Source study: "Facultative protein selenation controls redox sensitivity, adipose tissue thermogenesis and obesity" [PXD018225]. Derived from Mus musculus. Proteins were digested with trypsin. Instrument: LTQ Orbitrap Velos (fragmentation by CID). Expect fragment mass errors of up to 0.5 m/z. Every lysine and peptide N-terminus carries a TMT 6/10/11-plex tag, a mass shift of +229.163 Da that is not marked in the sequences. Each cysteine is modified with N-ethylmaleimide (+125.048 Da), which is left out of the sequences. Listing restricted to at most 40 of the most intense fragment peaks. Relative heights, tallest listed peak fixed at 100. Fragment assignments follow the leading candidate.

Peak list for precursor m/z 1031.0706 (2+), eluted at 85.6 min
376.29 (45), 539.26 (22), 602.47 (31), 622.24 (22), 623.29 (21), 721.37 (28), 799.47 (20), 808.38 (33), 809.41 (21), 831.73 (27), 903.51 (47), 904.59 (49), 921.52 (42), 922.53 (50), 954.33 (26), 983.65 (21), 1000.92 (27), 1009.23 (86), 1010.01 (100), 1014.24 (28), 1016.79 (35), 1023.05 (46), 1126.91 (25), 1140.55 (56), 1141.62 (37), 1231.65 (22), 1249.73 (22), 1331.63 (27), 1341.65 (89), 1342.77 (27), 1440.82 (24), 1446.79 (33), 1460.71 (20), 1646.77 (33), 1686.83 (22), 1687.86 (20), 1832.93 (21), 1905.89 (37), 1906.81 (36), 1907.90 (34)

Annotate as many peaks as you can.
376.29 y1, 539.26 y2, 622.24 b3, 721.37 b4, 799.47 y4, 808.38 b5, 809.41 b5 isotope, 903.51 b6-H2O, 921.52 b6, 1023.05 precursor-NH3^2, 1140.55 y7, 1141.62 y7 isotope

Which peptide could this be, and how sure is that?
  YQTVSILPMEMYK - confident

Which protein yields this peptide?
Disabled homolog 2-interacting protein (Dab2ip, Q3UHC7), residues 334 to 346.